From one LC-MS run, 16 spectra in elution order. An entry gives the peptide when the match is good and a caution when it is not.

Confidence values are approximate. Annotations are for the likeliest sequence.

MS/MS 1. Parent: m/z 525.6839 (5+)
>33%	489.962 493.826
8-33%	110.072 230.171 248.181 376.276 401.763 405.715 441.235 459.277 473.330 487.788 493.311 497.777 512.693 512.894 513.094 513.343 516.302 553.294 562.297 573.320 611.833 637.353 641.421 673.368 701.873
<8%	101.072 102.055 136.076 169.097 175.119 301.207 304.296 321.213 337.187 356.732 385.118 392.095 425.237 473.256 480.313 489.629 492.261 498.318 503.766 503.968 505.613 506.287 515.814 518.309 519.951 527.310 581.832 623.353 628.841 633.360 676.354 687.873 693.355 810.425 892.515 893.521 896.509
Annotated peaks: 376.276 [y(1)]; 673.368 [y(3)]; 337.187 [y(3)(2+)]; 810.425 [y(4)]; 405.715 [y(4)(2+)]; 441.235 [y(5)(2+)]; 497.777 [y(6)(2+)]; 562.297 [y(7)(2+)]; 611.833 [y(8)(2+)]; 676.354 [y(9)(2+)]; 401.763 [b(3)(2+)]; 459.277 [b(4)(2+)]; 487.788 [b(5)(2+)]; 516.302 [b(6)(2+)]; 573.320 [b(7)(2+)]; 637.353 [b(8)(2+)]; 701.873 [b(9)(2+)]; 553.294 [y(7)-18(2+)]; 628.841 [b(8)-17(2+)]; 693.355 [b(9)-17(2+)]; 101.072 [immonium Q]; 102.055 [immonium E]; 110.072 [immonium H]; 230.171 [intact tag]
What it could be:
#1 (tmt)-TNK(tmt)N(deam)GGNQEVEIAHC(cam)HK(tmt) [fairly confident]
PTMs: a TMT 6/10/11-plex tag on the N-terminus, a TMT 6/10/11-plex tag on K3, deamidation on N4, carbamidomethylation on C15 and a TMT 6/10/11-plex tag on K17 | Precursor mass error: +3.3 ppm | Measured neutral mass: 2623.383 Da

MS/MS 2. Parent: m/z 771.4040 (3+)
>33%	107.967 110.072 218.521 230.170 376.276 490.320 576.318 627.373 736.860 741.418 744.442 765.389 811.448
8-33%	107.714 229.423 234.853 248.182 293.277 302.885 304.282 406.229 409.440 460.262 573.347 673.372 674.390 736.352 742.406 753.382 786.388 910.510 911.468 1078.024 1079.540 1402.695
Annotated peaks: 376.276 [y(1)]; 490.320 [y(2)]; 627.373 [y(3)]; 741.418 [y(4)]; 460.262 [b(2)]; 573.347 [b(3)]; 674.390 [b(4)]; 811.448 [b(5)]; 406.229 [b(5)(2+)]; 910.510 [b(6)]; 736.352 [b(11)(2+)]; 765.389 [prec-17(3+)]; 110.072 [immonium H]; 230.170 [intact tag]; 736.860 [b(11)(2+) iso1]
What it could be:
#1 (tmt)-TEITHVGTC(cam)QDVNHNK(tmt) selected as M+1 [confident]
PTMs: a TMT 6/10/11-plex tag on the N-terminus, carbamidomethylation on C9 and a TMT 6/10/11-plex tag on K16 | Measured neutral mass: 2311.190 Da (M+1 peak)

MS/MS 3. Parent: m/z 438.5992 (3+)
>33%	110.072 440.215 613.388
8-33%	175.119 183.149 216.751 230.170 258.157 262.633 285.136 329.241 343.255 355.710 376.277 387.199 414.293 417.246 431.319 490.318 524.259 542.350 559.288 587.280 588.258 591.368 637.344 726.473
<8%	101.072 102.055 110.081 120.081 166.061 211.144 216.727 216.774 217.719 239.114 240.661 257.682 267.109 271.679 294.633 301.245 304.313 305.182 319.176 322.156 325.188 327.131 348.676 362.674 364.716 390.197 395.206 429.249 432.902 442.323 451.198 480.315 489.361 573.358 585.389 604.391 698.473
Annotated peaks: 376.277 [y(1)]; 489.361 [y(2)]; 604.391 [y(3)]; 343.255 [b(1)]; 480.315 [b(2)]; 240.661 [b(2)(2+)]; 305.182 [b(3)(2+)]; 355.710 [b(4)(2+)]; 102.055 [immonium E]; 110.072 [immonium H]; 230.170 [intact tag]
What it could be:
#1 (tmt)-IHETN(deam)LK(tmt) [leaning]
Measured neutral mass: 1312.776 Da

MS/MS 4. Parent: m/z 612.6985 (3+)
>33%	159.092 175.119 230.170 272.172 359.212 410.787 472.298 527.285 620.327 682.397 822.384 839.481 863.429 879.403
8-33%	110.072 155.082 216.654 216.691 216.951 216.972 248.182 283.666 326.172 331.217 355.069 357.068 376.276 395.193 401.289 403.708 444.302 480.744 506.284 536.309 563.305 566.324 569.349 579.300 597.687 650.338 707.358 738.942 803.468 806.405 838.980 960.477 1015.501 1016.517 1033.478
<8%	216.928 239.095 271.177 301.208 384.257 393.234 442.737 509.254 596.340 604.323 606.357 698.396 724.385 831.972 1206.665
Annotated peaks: 376.276 [y(1)]; 410.787 [y(3)(2+)]; 682.397 [y(8)(2+)]; 738.942 [y(9)(2+)]; 359.212 [b(1)]; 472.298 [b(2)]; 569.349 [b(3)]; 698.396 [b(4)]; 1015.501 [b(7)]; 331.217 [a(1)]; 444.302 [a(2)]; 606.357 [prec-18(3+)]; 230.170 [intact tag]
What it could be:
#1 (tmt)-EIPETTDSK(tmt)K(tmt) selected as M+1 [confident]
PTMs: a TMT 6/10/11-plex tag on the N-terminus, a TMT 6/10/11-plex tag on K9 and a TMT 6/10/11-plex tag on K10 | Measured neutral mass: 1835.074 Da (M+1 peak)

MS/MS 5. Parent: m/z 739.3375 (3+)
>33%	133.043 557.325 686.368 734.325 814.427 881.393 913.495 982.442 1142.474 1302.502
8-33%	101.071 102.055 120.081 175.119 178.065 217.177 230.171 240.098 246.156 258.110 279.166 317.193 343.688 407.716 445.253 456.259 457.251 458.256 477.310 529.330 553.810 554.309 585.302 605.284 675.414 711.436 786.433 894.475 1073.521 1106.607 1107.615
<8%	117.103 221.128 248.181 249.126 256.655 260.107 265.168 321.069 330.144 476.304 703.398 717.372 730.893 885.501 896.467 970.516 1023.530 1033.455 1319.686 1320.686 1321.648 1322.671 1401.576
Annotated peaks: 175.119 [y(1)]; 246.156 [y(2)]; 317.193 [y(3)]; 445.253 [y(4)]; 605.284 [y(5)]; 734.325 [y(6)]; 881.393 [y(7)]; 982.442 [y(8)]; 1142.474 [y(9)]; 1302.502 [y(10)]; 1401.576 [y(11)]; 458.256 [b(2)]; 557.325 [b(3)]; 686.368 [b(4)]; 814.427 [b(5)]; 913.495 [b(6)]; 1073.521 [b(7)]; 896.467 [b(6)-17]; 529.330 [a(3)]; 786.433 [a(5)]; 885.501 [a(6)]; 240.098 [internal EQ-18]; 258.110 [internal EQ]; 260.107 [internal VC(cam)]; 321.069 [internal C(cam)C(cam)]; 101.071 [immonium Q]; 102.055 [immonium E]; 120.081 [immonium F]; 133.043 [immonium C(cam)]; 230.171 [intact tag]
What it could be:
#1 (tmt)-NNVEQVC(cam)C(cam)TFEC(cam)QAAR selected as M+1 [confident]
PTMs: a TMT 6/10/11-plex tag on the N-terminus, carbamidomethylation on C7, carbamidomethylation on C8 and carbamidomethylation on C12 | Measured neutral mass: 2214.991 Da (M+1 peak)

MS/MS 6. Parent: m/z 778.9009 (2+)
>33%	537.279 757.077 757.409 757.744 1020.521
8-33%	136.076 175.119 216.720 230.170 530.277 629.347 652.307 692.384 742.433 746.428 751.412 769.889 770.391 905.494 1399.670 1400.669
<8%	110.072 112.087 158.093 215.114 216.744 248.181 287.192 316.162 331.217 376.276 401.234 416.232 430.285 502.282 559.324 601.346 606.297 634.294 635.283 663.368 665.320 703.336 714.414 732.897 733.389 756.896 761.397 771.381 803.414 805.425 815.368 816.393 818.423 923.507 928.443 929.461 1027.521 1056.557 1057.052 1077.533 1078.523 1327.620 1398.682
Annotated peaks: 175.119 [y(1)]; 537.279 [y(5)]; 652.307 [y(6)]; 815.368 [y(7)]; 1027.521 [y(9)]; 287.192 [b(1)]; 401.234 [b(2)]; 530.277 [b(3)]; 629.347 [b(4)]; 742.433 [b(5)]; 905.494 [b(6)]; 1020.521 [b(7)]; 1077.533 [b(8)]; 158.093 [y(1)-17]; 215.114 [y(2)-17]; 316.162 [y(3)-17]; 634.294 [y(6)-18]; 635.283 [y(6)-17]; 502.282 [a(3)]; 769.889 [prec-18(2+)]; 770.391 [prec-17(2+)]; 112.087 [immonium R-17]; 136.076 [immonium Y]; 230.170 [intact tag]
What it could be:
#1 (tmt)-GNEVLYN(deam)GFTGR [confident]
PTMs: a TMT 6/10/11-plex tag on the N-terminus and deamidation on N7 | Precursor mass error: +2.5 ppm | Measured neutral mass: 1555.787 Da

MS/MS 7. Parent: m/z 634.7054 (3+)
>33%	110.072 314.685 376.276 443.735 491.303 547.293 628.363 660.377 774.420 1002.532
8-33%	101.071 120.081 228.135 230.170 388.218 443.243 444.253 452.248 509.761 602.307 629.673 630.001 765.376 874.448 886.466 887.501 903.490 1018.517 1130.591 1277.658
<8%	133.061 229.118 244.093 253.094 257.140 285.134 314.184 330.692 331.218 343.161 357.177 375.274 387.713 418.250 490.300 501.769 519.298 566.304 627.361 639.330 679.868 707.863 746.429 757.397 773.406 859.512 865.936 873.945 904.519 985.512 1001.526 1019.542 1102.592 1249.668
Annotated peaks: -
What it could be: no reliable match
Measured neutral mass: 1901.094 Da

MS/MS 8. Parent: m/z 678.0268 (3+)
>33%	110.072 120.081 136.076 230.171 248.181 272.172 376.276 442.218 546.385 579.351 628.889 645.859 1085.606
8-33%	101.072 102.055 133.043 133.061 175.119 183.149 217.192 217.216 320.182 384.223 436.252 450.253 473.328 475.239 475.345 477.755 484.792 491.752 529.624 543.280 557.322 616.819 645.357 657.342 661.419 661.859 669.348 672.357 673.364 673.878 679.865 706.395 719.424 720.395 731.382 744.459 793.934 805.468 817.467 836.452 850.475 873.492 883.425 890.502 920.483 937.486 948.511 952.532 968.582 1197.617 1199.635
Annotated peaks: -
What it could be: unidentified
Measured neutral mass: 2031.059 Da

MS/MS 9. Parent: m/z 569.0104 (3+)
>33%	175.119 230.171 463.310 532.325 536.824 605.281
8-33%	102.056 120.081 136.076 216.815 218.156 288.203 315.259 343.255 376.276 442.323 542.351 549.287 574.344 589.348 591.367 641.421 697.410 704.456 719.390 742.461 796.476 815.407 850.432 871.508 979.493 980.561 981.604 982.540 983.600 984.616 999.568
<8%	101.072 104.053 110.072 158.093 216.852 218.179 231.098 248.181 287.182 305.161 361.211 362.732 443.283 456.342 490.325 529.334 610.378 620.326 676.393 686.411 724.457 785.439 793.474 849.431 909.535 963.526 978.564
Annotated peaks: 376.276 [y(1)]; 463.310 [y(2)]; 591.367 [y(3)]; 704.456 [y(4)]; 443.283 [b(2)]; 542.351 [b(3)]; 641.421 [b(4)]; 742.461 [b(5)]; 871.508 [b(6)]; 999.568 [b(7)]; 574.344 [y(3)-17]; 287.182 [y(3)-18(2+)]; 724.457 [b(5)-18]; 982.540 [b(7)-17]; 101.072 [immonium Q]; 102.056 [immonium E]; 230.171 [intact tag]
What it could be:
#1 (tmt)-VNVVTEQLQSK(tmt) selected as M+2 [confident]
PTMs: a TMT 6/10/11-plex tag on the N-terminus and a TMT 6/10/11-plex tag on K11 | Measured neutral mass: 1704.009 Da (M+2 peak)

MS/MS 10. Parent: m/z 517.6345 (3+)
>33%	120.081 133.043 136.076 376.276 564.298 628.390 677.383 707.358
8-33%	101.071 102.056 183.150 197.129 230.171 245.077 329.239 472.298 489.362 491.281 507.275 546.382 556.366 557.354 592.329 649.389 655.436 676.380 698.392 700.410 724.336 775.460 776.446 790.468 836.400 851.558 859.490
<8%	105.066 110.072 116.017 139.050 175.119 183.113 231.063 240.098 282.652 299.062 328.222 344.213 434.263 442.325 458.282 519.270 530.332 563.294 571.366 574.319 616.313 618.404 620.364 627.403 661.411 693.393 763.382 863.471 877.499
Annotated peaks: 376.276 [y(1)]; 489.362 [y(2)]; 546.382 [y(3)]; 661.411 [y(4)]; 776.446 [y(5)]; 329.239 [b(1)]; 442.325 [b(2)]; 557.354 [b(3)]; 628.390 [b(4)]; 775.460 [b(5)]; 120.081 [immonium F]; 230.171 [intact tag]
What it could be:
#1 (tmt)-VIN(deam)AFDDGLK(tmt) [confident]
PTMs: a TMT 6/10/11-plex tag on the N-terminus, deamidation on N3 and a TMT 6/10/11-plex tag on K10 | Precursor mass error: +3.8 ppm | Measured neutral mass: 1549.882 Da

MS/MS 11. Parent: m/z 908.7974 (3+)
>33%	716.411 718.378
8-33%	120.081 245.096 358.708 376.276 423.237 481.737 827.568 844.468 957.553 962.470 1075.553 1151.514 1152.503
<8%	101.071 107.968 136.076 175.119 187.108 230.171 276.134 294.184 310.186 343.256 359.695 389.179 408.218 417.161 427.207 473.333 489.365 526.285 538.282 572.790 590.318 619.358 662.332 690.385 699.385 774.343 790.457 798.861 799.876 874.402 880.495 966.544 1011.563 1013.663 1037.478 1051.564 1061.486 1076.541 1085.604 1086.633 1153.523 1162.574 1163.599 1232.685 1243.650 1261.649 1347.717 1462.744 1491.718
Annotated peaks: 175.119 [y(1)]; 423.237 [y(3)]; 619.358 [y(5)]; 310.186 [y(5)(2+)]; 716.411 [y(6)]; 358.708 [y(6)(2+)]; 844.468 [y(7)]; 957.553 [y(8)]; 1085.604 [y(9)]; 1232.685 [y(10)]; 1347.717 [y(11)]; 1462.744 [y(12)]; 343.256 [b(1)]; 590.318 [b(3)]; 718.378 [b(4)]; 962.470 [b(6)]; 1075.553 [b(7)]; 1162.574 [b(8)]; 1261.649 [b(9)]; 1491.718 [b(11)]; 699.385 [y(6)-17]; 1243.650 [b(9)-18]; 690.385 [a(4)]; 187.108 [internal SV]; 245.096 [internal PM(ox)]; 276.134 [internal FQ]; 294.184 [internal PPV]; 417.161 [internal SVDD]; 101.071 [immonium Q]; 120.081 [immonium F]; 230.171 [intact tag]
What it could be:
#1 (tmt)-LSC(cam)QPM(ox)LSVDDFQLQPPVTFR selected as M+1 [fairly confident]
PTMs: a TMT 6/10/11-plex tag on the N-terminus, carbamidomethylation on C3 and oxidation on M6 | Measured neutral mass: 2723.370 Da (M+1 peak)

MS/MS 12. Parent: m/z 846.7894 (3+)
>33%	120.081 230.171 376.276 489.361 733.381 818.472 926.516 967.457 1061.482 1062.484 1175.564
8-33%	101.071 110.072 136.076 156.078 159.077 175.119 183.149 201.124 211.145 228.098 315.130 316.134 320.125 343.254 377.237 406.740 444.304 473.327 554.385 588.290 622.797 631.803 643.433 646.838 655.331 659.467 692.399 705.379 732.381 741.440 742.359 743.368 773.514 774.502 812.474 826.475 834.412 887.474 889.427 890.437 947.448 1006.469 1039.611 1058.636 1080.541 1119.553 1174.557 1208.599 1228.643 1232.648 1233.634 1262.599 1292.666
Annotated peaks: 376.276 [y(1)]; 489.361 [y(2)]; 659.467 [y(4)]; 773.514 [y(5)]; 1058.636 [y(8)]; 343.254 [b(1)]; 692.399 [b(3)]; 967.457 [b(5)]; 1080.541 [b(6)]; 1208.599 [b(7)]; 834.412 [b(4)-18]; 101.071 [immonium Q]; 136.076 [immonium Y]; 230.171 [intact tag]
What it could be:
#1 (tmt)-LWYC(cam)DLQQGSN(deam)GINGILK(tmt) [tentative]
#2 (tmt)-LWYC(cam)DLQQGSNGIN(deam)GILK(tmt) [doubtful]
Measured neutral mass: 2537.346 Da

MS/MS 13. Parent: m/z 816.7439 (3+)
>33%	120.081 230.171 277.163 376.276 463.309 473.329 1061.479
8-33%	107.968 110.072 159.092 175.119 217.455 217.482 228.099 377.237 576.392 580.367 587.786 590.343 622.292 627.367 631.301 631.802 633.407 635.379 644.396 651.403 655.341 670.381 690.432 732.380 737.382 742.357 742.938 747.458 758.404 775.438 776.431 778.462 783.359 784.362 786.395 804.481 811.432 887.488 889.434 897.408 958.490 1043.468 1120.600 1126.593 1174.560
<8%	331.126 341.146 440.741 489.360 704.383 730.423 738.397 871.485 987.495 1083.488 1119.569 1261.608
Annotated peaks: -
What it could be: no reliable match
Measured neutral mass: 2447.210 Da

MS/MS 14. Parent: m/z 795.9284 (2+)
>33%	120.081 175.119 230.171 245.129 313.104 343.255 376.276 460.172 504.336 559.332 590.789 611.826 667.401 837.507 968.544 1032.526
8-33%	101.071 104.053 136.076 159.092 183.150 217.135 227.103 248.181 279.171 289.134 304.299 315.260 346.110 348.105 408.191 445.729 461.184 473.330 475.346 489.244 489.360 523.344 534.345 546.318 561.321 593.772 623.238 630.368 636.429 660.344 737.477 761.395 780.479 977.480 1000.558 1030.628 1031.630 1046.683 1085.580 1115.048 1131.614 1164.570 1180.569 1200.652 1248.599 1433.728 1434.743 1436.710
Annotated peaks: 175.119 [y(1)]; 1032.526 [y(8)]; 1248.599 [y(10)]; 343.255 [b(1)]; 559.332 [b(3)]; 630.368 [b(4)]; 1000.558 [b(7)]; 289.134 [y(2)-17]; 315.260 [a(1)]; 101.071 [immonium Q]; 104.053 [immonium M]; 159.092 [immonium W]; 230.171 [intact tag]
What it could be:
#1 (tmt)-ITDAIQEWVMR [confident]
PTMs: a TMT 6/10/11-plex tag on the N-terminus | Precursor mass error: -1.0 ppm | Measured neutral mass: 1589.842 Da | Termini: one end was not made by the enzyme

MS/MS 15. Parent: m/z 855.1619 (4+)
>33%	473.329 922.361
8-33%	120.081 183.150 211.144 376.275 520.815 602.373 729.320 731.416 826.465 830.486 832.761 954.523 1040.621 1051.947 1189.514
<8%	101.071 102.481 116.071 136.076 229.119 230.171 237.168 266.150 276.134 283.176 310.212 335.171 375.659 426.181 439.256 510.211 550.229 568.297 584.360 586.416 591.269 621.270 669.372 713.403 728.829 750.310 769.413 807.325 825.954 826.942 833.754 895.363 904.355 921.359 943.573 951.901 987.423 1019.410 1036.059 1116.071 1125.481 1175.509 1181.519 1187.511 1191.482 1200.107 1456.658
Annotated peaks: 376.275 [y(1)]; 473.329 [y(2)]; 237.168 [y(2)(2+)]; 602.373 [y(3)]; 731.416 [y(4)]; 830.486 [y(5)]; 943.573 [y(6)]; 1040.621 [y(7)]; 520.815 [y(7)(2+)]; 769.413 [y(11)(2+)]; 825.954 [y(12)(2+)]; 954.523 [y(15)(2+)]; 1036.059 [y(16)(2+)]; 1116.071 [y(17)(2+)]; 1200.107 [y(19)(2+)]; 550.229 [b(2)]; 621.270 [b(3)]; 750.310 [b(4)]; 807.325 [b(5)]; 922.361 [b(6)]; 1019.410 [b(7)]; 1187.511 [b(9)]; 584.360 [y(3)-18]; 713.403 [y(4)-18]; 904.355 [b(6)-18]; 183.150 [internal PL-28]; 211.144 [internal PL]; 229.119 [internal VE]; 266.150 [internal PPA]; 276.134 [internal FQ]; 310.212 [internal PLV]; 426.181 [internal PPAC(cam)]; 439.256 [internal PLVE]; 568.297 [internal PLVEE]; 101.071 [immonium Q]; 120.081 [immonium F]; 136.076 [immonium Y]; 230.171 [intact tag]
What it could be:
#1 (tmt)-C(cam)C(cam)AEGDPPAC(cam)YGTVLAEFQPLVEEPK(tmt) with a sodium ion in place of a proton (+21.982 Da); the site is not settled [fairly confident]
Measured neutral mass: 3416.618 Da

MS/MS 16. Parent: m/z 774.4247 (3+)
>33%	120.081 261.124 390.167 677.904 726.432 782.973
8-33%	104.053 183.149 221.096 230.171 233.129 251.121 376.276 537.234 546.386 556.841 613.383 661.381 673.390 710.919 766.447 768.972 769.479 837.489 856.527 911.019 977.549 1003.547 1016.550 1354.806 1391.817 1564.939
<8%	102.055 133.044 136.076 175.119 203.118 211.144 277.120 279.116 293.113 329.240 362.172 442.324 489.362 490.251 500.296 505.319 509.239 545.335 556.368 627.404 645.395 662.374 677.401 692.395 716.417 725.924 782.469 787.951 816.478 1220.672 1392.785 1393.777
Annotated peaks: 221.096 [y(2)]; 500.296 [b(5)(2+)]; 556.841 [b(6)(2+)]; 613.383 [b(7)(2+)]; 1354.806 [b(8)]; 677.904 [b(8)(2+)]; 726.432 [b(9)(2+)]; 1564.939 [b(10)]; 782.973 [b(10)(2+)]; 977.549 [b(13)(2+)]; 183.149 [internal PI-28]; 211.144 [internal PI]; 233.129 [internal PY-28]; 251.121 [internal FM-28]; 261.124 [internal PY]; 277.120 [internal EF]; 279.116 [internal FM]; 293.113 [internal YE]; 390.167 [internal PYE]; 537.234 [internal PYEF]; 102.055 [immonium E]; 104.053 [immonium M]; 120.081 [immonium F]; 136.076 [immonium Y]; 230.171 [intact tag]
What it could be:
#1 (tmt)-GK(tmt)EPELLEPIPYEFMA [confident]
PTMs: a TMT 6/10/11-plex tag on the N-terminus and a TMT 6/10/11-plex tag on K2 | Precursor mass error: +4.0 ppm | Measured neutral mass: 2320.252 Da | Termini: one end was not made by the enzyme

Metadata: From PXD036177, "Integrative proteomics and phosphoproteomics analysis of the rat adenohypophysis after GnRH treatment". Species of origin: Rattus norvegicus. Sample conditions: material: adenohypophysis; multiplexed conditions: negative control and GnRH (gonadorelin) treated. Protease used: trypsin. Instrument: Q Exactive HF, HCD.